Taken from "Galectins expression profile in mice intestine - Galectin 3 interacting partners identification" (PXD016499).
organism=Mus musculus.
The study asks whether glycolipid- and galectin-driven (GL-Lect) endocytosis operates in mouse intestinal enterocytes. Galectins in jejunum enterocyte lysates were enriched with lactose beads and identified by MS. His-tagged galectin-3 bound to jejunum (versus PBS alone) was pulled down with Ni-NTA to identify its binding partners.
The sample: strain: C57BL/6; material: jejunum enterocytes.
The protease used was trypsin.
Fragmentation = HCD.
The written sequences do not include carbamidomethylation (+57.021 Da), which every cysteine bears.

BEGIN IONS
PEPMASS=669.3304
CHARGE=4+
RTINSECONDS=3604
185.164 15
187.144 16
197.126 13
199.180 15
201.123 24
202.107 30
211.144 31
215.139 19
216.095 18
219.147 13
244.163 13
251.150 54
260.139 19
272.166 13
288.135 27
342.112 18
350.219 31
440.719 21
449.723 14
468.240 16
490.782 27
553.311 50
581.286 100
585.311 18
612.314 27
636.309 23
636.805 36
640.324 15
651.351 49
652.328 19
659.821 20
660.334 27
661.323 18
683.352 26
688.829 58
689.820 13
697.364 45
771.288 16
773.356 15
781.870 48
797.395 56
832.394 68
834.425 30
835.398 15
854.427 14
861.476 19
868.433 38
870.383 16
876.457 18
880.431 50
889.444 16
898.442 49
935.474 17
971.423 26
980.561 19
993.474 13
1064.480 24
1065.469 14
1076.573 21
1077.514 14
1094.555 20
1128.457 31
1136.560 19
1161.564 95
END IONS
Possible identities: {"LHVFDANTLTWSQPETHGSPPSPR": "99%"}
PTMs: none | Theoretical neutral mass: 2673.2936 Da | Mass error: -0.4 ppm | Share of listed intensity explained: 58% | Protein: Rab9 effector protein with kelch motifs (Rabepk, Q8VCH5) | Residues: 178-201 | Measured neutral mass: 2673.292 Da | Order not fixed by the main ion series: L1-H2, F4-D5, S12-Q13, P14-E15, G18-S19, P20-R24
Fragment matches:
internal TL-CO	187.144
internal TL	215.139
b2	251.150
internal TW-CO	260.139
internal TW	288.135
b3	350.219
b8-H2O^2	440.719
b8^2	449.723
y9^2	468.240
y5	553.311
y11^2	581.286
b5	612.314
y12-H2O^2	636.309
y12-NH3^2	636.805
b6	683.352
y13^2	688.829
y7	697.364
y14-NH3^2	773.356
y14^2	781.870
b7	797.395
y15^2	832.394
y8	834.425
b8-H2O	880.431
b8	898.442
y9	935.474
b10-H2O	1094.555
y11	1161.564